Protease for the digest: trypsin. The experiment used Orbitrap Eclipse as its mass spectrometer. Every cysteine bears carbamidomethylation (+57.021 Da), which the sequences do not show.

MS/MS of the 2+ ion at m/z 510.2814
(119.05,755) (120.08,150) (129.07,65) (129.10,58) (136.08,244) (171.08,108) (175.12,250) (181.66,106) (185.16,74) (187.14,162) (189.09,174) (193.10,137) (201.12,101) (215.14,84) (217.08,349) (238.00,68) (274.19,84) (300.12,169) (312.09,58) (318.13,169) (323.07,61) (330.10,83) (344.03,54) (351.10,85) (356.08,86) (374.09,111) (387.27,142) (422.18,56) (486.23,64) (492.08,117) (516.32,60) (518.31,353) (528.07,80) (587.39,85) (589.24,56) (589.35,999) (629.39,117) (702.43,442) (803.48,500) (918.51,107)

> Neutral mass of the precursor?
The value is 1018.548 Da, the product of (m/z − 1.00728) and 2.

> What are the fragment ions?
175.12 y_1+ +R | 274.19 y_2+ +V | 387.27 y_3+ +L | 518.31 y_4+ +M | 589.35 y_5+ +A | 702.43 y_6+ +L | 803.48 y_7+ +T | 918.51 y_8+ +D | 217.08 b_2+ +TD | 318.13 b_3+ +T | 300.12 b_3-H2O+ | 189.09 a_2+ | 187.14 int. TL-CO | 215.14 int. TL

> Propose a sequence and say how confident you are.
{"TDTLAMLVR": "99%"}

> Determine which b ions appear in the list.
b2 and b3.

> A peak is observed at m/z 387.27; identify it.
m/z: 387.27 | Ion: y_3+ | Description: the last 3 residues (LVR), charge 1+

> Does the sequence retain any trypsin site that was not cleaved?
Zero.